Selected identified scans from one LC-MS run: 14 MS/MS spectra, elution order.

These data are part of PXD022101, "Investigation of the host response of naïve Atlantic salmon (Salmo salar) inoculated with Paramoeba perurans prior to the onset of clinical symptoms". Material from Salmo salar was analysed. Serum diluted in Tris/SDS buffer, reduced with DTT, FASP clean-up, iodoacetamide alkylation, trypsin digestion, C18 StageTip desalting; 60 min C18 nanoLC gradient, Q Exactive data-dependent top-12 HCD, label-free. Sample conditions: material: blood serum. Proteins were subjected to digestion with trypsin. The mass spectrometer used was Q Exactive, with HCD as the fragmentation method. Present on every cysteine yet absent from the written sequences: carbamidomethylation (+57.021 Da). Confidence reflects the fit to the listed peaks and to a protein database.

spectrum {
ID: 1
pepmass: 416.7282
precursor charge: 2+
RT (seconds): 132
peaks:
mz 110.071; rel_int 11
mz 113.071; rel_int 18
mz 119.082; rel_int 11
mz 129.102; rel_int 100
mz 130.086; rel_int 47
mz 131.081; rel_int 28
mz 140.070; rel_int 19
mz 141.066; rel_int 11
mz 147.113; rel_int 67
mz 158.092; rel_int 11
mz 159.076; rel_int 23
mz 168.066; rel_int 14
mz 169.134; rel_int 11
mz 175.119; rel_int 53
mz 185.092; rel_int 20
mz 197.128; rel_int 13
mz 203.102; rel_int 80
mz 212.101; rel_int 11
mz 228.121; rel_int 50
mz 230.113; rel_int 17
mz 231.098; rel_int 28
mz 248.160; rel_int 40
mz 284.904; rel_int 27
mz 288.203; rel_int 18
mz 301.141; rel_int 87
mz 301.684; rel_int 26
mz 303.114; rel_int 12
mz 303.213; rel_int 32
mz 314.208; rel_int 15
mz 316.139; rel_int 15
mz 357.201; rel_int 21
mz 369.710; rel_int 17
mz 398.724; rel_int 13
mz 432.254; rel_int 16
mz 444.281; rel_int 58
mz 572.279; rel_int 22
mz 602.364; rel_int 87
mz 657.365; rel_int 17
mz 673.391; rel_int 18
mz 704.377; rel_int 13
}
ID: TEGIEKR
Confidence: highly likely
Also possible: nothing close
Assignments: y1 at 175.119, y2 at 303.213, y3 at 432.254, y5 at 602.364, y5 2+ at 301.684, b2 at 231.098, y1-NH3 at 158.092, y6-H2O 2+ at 357.201, a2 at 203.102

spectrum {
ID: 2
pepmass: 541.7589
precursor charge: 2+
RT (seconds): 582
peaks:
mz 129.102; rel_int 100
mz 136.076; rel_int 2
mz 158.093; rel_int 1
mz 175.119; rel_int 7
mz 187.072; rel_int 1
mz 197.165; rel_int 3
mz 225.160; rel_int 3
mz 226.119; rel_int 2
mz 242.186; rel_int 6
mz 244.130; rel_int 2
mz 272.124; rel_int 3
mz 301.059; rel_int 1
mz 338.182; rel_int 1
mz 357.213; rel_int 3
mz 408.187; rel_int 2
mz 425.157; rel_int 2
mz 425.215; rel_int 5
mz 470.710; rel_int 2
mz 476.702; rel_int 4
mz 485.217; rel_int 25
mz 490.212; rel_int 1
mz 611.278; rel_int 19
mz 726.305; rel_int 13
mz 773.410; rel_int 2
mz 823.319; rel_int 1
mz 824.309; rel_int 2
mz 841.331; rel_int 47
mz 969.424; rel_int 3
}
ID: LKDDGESYR
Confidence: almost certain
Also possible: nothing close
Assignments: y1 at 175.119, y2 at 338.182, y3 at 425.215, y5 at 611.278, y6 at 726.305, y7 at 841.331, y8 at 969.424, y8 2+ at 485.217, b2 at 242.186, b3 at 357.213, y1-NH3 at 158.093, y3-NH3 at 408.187, y7-H2O at 823.319, y7-NH3 at 824.309, y8-NH3 2+ at 476.702, b2-NH3 at 225.160, int(GE) at 187.072, int(KD) at 244.130, imm Y at 136.076

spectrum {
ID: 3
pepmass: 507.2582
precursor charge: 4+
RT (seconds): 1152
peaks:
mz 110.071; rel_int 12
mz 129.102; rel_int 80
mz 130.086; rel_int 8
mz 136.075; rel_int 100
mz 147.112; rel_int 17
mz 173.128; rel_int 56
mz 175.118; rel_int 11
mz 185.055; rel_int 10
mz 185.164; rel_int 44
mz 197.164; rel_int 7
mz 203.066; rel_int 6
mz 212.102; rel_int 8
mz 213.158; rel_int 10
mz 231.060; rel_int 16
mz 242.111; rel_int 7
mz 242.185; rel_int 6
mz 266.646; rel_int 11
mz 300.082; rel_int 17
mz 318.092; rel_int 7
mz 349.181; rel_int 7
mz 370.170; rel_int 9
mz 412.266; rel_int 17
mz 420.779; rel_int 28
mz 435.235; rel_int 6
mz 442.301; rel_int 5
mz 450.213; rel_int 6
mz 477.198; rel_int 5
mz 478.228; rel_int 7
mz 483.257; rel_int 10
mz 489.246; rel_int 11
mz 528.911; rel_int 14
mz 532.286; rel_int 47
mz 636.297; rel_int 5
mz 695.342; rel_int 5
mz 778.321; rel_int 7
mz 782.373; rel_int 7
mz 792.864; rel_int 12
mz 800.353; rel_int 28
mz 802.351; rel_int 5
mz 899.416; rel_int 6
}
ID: SIKLPSEHLDKGNEESSR
Confidence: highly likely
Also possible: nothing close
Assignments: y1 at 175.118, y3 at 349.181, y4 at 478.228, y11 2+ at 636.297, y14 2+ at 792.864, y14 3+ at 528.911, b4 at 442.301, a2 at 173.128, imm H at 110.071

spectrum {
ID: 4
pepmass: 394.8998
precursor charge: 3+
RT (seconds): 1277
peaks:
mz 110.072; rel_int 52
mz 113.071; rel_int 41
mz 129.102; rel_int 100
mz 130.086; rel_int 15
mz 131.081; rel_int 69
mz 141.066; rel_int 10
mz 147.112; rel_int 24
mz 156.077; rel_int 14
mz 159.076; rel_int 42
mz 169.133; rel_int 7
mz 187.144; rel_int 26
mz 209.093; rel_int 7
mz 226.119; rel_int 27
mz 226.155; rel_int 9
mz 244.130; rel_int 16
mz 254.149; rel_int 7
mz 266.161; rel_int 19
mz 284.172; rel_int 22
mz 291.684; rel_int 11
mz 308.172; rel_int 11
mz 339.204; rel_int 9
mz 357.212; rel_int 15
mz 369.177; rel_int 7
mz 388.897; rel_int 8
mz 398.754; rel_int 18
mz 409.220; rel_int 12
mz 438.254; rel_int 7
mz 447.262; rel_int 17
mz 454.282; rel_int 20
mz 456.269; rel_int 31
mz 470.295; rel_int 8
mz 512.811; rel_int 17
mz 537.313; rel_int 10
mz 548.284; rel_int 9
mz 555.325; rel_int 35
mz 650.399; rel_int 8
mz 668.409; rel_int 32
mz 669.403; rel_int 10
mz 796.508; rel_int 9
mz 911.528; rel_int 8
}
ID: GTIDKLTGLHK
Confidence: almost certain
Also possible: nothing close
Assignments: y1 at 147.112, y2 at 284.172, y4 at 454.282, y5 at 555.325, y6 at 668.409, y7 at 796.508, y7 2+ at 398.754, y8 at 911.528, y8 2+ at 456.269, y9 2+ at 512.811, b2 at 159.076, y1-H2O at 129.102, y1-NH3 at 130.086, y2-H2O at 266.161, y5-H2O at 537.313, y6-H2O at 650.399, y8-H2O 2+ at 447.262, b2-H2O at 141.066, b3-H2O at 254.149, b4-H2O at 369.177, a2 at 131.081, parent-H2O 3+ at 388.897, int(DK) at 244.130, int(GLH) at 308.172, int(IDK) at 357.212, int(TGLH) at 409.220, int(IDKL) at 470.295, imm H at 110.072

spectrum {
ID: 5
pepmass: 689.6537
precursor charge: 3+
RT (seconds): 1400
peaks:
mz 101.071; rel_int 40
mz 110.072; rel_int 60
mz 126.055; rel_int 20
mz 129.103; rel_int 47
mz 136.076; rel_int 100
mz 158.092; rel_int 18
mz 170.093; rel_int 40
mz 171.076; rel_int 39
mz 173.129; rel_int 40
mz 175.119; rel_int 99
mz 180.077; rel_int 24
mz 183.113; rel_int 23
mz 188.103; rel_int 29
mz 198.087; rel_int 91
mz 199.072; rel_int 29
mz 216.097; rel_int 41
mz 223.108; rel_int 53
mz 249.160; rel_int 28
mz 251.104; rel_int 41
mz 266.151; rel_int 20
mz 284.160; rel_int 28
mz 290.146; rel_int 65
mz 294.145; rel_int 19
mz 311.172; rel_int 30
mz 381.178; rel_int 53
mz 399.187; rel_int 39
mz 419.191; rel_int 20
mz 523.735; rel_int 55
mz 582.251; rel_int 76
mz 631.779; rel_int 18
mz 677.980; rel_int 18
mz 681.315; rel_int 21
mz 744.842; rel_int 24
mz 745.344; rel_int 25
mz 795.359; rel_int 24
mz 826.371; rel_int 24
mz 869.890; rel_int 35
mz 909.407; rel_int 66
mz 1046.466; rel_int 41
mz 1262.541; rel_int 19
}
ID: QSISYINSQHNNVYEDR
Confidence: almost certain
Also possible: nothing close
Assignments: y1 at 175.119, y2 at 290.146, y3 at 419.191, y4 at 582.251, y5 at 681.315, y6 at 795.359, y7 at 909.407, y8 at 1046.466, y8 2+ at 523.735, y12 2+ at 744.842, y13 2+ at 826.371, y14 2+ at 869.890, b2 at 216.097, y1-NH3 at 158.092, b2-H2O at 198.087, b2-NH3 at 199.072, b3-H2O at 311.172, b4-NH3 at 399.187, a1 at 101.071, a2 at 188.103, int(SY-CO) at 223.108, int(SY) at 251.104, imm H at 110.072, imm Y at 136.076, y12 2+ isotope at 745.344

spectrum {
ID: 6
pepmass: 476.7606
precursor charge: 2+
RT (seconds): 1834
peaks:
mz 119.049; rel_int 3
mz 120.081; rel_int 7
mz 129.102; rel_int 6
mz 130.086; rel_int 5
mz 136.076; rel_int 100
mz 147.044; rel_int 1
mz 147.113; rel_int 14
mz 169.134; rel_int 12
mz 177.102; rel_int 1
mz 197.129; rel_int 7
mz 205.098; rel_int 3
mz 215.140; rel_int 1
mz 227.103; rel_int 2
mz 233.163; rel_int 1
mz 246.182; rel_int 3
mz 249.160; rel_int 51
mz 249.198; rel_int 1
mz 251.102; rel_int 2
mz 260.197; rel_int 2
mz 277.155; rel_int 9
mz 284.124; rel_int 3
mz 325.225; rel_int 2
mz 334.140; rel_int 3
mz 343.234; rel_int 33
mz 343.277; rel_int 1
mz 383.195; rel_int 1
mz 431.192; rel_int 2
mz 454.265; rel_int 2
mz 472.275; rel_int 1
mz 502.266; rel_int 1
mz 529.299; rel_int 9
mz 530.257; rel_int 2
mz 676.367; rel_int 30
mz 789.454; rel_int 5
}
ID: YLFGEPVK
Confidence: almost certain
Also possible: nothing close
Assignments: y1 at 147.113, y2 at 246.182, y3 at 343.234, y4 at 472.275, y5 at 529.299, y6 at 676.367, y7 at 789.454, b2 at 277.155, y1-H2O at 129.102, y1-NH3 at 130.086, y3-H2O at 325.225, y4-H2O at 454.265, a2 at 249.160, int(PV-CO) at 169.134, int(FG-CO) at 177.102, int(PV) at 197.129, int(FG) at 205.098, int(EP) at 227.103, int(GEP) at 284.124, int(FGE) at 334.140, int(GEPV) at 383.195, int(FGEP) at 431.192, imm F at 120.081, imm Y at 136.076

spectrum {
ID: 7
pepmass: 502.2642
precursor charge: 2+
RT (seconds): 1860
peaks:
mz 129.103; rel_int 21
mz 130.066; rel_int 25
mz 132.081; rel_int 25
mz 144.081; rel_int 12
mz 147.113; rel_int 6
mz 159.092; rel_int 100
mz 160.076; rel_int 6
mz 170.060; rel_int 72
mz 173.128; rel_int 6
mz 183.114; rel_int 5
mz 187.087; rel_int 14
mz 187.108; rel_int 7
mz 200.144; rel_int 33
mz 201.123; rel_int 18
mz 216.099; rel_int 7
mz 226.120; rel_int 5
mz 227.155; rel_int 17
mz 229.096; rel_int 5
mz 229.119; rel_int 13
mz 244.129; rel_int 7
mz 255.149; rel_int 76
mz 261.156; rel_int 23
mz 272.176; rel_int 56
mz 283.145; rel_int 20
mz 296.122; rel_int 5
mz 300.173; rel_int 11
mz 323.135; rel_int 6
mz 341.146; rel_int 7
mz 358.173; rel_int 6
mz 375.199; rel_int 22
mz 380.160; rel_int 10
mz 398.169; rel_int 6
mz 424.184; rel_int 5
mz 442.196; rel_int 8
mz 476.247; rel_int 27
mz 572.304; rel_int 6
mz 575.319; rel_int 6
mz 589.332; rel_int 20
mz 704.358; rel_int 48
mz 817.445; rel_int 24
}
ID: WLDLTNNK
Confidence: almost certain
Also possible: nothing close
Assignments: y1 at 147.113, y2 at 261.156, y3 at 375.199, y4 at 476.247, y5 at 589.332, y6 at 704.358, y7 at 817.445, b2 at 300.173, y1-H2O at 129.103, y2-NH3 at 244.129, y3-NH3 at 358.173, y5-NH3 at 572.304, a2 at 272.176, int(LD-CO) at 201.123, int(TN) at 216.099, int(LD) at 229.119, imm W at 159.092

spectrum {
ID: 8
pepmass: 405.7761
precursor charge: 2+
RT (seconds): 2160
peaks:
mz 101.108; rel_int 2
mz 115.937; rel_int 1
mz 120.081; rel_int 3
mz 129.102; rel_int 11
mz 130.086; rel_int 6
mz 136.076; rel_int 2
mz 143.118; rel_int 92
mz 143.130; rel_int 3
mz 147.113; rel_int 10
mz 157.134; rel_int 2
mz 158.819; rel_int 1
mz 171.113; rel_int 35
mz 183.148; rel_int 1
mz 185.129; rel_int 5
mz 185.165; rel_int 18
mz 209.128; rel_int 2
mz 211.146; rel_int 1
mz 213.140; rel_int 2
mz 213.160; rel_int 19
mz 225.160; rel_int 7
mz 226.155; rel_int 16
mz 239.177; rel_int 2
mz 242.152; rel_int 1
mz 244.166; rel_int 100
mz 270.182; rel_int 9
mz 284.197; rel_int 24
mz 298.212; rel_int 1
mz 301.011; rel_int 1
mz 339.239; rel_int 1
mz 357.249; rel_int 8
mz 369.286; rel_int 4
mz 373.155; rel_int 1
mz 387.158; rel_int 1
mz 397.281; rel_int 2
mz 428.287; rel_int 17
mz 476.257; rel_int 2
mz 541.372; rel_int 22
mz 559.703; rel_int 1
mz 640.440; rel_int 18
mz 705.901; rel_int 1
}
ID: GLVLALPK
Confidence: almost certain
Also possible: nothing close
Assignments: y1 at 147.113, y2 at 244.166, y3 at 357.249, y4 at 428.287, y5 at 541.372, y6 at 640.440, b2 at 171.113, b3 at 270.182, y1-H2O at 129.102, y1-NH3 at 130.086, y2-H2O at 226.155, y3-H2O at 339.239, a2 at 143.118, int(LA-CO) at 157.134, int(LP-CO) at 183.148, int(LA) at 185.129, int(LV-CO) at 185.165, int(LP) at 211.146, int(LV) at 213.160, int(VLA) at 284.197, int(LAL) at 298.212, int(LVLA) at 397.281, imm K at 101.108

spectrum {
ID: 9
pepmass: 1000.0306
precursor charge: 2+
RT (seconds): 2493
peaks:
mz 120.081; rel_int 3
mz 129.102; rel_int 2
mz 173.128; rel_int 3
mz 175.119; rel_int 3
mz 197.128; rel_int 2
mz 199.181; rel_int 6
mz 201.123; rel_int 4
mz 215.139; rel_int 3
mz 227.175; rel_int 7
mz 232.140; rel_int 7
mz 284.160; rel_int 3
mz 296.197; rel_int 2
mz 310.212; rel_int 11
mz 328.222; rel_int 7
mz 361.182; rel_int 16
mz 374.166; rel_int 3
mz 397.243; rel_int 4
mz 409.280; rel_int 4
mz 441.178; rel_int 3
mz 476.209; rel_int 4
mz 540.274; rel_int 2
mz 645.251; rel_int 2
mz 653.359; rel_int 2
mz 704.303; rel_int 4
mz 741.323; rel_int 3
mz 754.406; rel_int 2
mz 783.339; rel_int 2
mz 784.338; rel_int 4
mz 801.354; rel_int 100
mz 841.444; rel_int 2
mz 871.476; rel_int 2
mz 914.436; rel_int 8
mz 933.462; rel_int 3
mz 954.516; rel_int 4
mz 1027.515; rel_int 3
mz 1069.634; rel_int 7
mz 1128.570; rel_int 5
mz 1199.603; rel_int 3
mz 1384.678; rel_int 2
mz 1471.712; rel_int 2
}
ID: ILTVTSGQATLIPPMDEGR
Confidence: almost certain
Also possible: nothing close
Assignments: y1 at 175.119, y2 at 232.140, y3 at 361.182, y4 at 476.209, y6 at 704.303, y7 at 801.354, y8 at 914.436, y9 at 1027.515, y10 at 1128.570, y11 at 1199.603, y13 at 1384.678, y14 at 1471.712, b2 at 227.175, b3 at 328.222, b9 at 871.476, y7-H2O at 783.339, y7-NH3 at 784.338, b3-H2O at 310.212, b4-H2O at 409.280, b10-H2O at 954.516, a2 at 199.181, int(TV-CO) at 173.128, int(LT-H2O) at 197.128, int(TV) at 201.123, int(LT) at 215.139, int(TSGQ) at 374.166, int(PPMD) at 441.178

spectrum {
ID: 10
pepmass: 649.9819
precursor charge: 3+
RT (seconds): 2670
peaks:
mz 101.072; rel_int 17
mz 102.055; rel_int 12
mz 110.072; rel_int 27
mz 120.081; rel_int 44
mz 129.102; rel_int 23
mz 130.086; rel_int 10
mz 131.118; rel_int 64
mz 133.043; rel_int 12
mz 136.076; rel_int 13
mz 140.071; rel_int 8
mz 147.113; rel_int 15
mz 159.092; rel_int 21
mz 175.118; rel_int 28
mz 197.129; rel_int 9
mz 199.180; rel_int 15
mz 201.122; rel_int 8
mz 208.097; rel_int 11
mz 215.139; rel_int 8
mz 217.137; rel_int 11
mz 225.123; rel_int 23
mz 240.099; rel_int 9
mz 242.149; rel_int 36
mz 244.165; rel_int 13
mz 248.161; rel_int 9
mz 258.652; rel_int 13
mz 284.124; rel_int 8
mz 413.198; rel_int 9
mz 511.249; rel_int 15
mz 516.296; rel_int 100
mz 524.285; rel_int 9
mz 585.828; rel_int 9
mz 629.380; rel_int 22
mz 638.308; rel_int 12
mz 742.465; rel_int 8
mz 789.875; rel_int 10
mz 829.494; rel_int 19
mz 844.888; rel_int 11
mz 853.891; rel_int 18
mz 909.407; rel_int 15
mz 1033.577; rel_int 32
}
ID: LQECCSHGFSLIPMLR
Confidence: almost certain
Also possible: nothing close
Assignments: y1 at 175.118, y4 at 516.296, y4 2+ at 258.652, y5 at 629.380, y6 at 742.465, y7 at 829.494, y9 at 1033.577, y10 2+ at 585.828, y14 2+ at 853.891, b2 at 242.149, y14-H2O 2+ at 844.888, y15-NH3 2+ at 909.407, b2-NH3 at 225.123, int(SL) at 201.122, imm Q at 101.072, imm E at 102.055, imm H at 110.072, imm F at 120.081, imm C(cam) at 133.043

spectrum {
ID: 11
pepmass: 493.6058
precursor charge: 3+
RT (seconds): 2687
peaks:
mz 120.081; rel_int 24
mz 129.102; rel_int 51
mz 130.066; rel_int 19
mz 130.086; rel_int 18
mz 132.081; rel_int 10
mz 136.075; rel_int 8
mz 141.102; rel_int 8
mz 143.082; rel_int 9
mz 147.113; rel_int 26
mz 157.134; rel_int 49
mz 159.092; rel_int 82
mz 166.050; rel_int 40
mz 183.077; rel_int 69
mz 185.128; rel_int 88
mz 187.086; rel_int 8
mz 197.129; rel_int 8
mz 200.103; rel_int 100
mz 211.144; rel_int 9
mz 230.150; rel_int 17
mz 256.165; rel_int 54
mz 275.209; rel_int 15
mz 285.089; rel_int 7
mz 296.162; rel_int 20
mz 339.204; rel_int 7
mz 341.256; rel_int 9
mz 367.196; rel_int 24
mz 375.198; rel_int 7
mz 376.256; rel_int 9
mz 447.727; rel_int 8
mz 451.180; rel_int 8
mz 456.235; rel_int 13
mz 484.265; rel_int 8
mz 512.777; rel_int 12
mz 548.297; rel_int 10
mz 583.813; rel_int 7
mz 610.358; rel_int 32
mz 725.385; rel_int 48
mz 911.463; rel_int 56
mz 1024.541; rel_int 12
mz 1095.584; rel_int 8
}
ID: AQLAALWDSFTKK
Confidence: almost certain
Also possible: nothing close
Assignments: y1 at 147.113, y2 at 275.209, y3 at 376.256, y5 at 610.358, y6 at 725.385, y7 at 911.463, y7 2+ at 456.235, y8 at 1024.541, y8 2+ at 512.777, y9 at 1095.584, y9 2+ at 548.297, y10 2+ at 583.813, b2 at 200.103, y1-H2O at 129.102, y1-NH3 at 130.086, b2-NH3 at 183.077, b3-NH3 at 296.162, b4-NH3 at 367.196, int(AA) at 143.082, int(LA-CO) at 157.134, int(LA) at 185.128, int(TK) at 230.150, int(LAA) at 256.165, int(DSFT) at 451.180, imm F at 120.081, imm W at 159.092

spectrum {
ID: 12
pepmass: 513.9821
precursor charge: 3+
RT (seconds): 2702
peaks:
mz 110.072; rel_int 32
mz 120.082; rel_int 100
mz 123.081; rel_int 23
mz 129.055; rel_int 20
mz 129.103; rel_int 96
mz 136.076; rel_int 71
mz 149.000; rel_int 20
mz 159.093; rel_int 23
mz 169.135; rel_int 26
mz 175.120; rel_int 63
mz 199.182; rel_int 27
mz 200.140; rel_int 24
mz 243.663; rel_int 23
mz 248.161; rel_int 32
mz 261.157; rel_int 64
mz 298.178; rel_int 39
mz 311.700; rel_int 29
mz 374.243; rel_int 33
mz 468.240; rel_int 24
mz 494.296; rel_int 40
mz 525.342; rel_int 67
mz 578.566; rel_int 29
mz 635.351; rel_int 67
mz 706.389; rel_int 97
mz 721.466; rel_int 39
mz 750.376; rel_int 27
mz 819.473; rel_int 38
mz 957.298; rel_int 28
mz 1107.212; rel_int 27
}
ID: KVPSLPVIAFNLGGK
Confidence: almost certain
Also possible: nothing close
Assignments: y3 at 261.157, y4 at 374.243, y6 at 635.351, y7 at 706.389, y8 at 819.473, b5 at 525.342, b6 2+ at 311.700, b7 at 721.466, y1-H2O at 129.103, int(PSL) at 298.178, int(PSLPV) at 494.296, imm F at 120.082

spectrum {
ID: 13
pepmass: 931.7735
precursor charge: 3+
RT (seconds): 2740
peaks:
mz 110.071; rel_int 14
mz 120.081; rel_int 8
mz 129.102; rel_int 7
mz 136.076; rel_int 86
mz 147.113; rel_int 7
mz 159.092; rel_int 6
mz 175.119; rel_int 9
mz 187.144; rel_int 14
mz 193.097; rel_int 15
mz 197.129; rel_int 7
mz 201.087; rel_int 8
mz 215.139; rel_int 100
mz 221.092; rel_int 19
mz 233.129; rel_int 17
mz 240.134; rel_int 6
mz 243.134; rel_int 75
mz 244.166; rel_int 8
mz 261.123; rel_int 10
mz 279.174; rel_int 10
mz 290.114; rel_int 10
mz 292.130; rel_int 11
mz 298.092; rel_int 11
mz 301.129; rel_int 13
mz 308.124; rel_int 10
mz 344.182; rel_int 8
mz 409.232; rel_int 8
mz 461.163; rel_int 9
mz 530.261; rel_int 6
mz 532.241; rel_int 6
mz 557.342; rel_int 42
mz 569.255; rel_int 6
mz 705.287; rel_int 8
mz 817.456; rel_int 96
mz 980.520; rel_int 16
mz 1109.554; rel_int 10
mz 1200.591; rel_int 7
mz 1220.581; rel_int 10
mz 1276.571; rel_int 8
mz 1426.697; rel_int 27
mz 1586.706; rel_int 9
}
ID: LEYGSIMIYHCPEGYYPYPALTR
Confidence: highly likely
Also possible: nothing close
Assignments: y1 at 175.119, y5 at 557.342, y5 2+ at 279.174, y7 at 817.456, y7 2+ at 409.232, y8 at 980.520, y12 at 1426.697, b2 at 243.134, b5-H2O at 532.241, a2 at 215.139, int(YG-CO) at 193.097, int(YG) at 221.092, int(YP-CO) at 233.129, int(YP) at 261.123, int(YGS-H2O) at 290.114, int(YH) at 301.129, int(YGS) at 308.124, int(YHC) at 461.163, imm H at 110.071, imm Y at 136.076

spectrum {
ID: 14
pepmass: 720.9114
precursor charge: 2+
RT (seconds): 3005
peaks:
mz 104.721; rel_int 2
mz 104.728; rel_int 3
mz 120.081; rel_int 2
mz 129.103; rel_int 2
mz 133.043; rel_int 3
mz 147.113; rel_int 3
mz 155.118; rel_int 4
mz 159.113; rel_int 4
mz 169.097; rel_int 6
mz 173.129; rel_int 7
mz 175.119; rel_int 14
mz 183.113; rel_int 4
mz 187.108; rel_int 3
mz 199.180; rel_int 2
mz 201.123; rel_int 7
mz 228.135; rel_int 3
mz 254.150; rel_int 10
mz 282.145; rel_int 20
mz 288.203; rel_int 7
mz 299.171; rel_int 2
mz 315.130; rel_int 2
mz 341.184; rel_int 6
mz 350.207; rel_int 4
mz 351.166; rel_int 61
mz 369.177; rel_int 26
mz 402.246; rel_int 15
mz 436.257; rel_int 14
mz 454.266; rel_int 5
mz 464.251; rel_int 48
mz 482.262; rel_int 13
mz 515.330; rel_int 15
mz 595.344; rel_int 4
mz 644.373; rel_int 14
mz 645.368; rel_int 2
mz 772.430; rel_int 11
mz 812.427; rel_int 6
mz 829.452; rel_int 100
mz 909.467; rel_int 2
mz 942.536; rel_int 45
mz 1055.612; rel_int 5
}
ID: QAVSLLGQEINIR
Confidence: almost certain
Also possible: nothing close
Assignments: y1 at 175.119, y2 at 288.203, y3 at 402.246, y4 at 515.330, y5 at 644.373, y6 at 772.430, y7 at 829.452, y8 at 942.536, y9 at 1055.612, b3 at 299.171, y7-NH3 at 812.427, b3-NH3 at 282.145, b4-NH3 at 369.177, b5-NH3 at 482.262, b6-NH3 at 595.344, b9-NH3 at 909.467, int(VS-CO) at 159.113, int(VS-H2O) at 169.097, int(SL-CO) at 173.129, int(SL-H2O) at 183.113, int(VS) at 187.108, int(SL) at 201.123, int(IN) at 228.135, int(GQE) at 315.130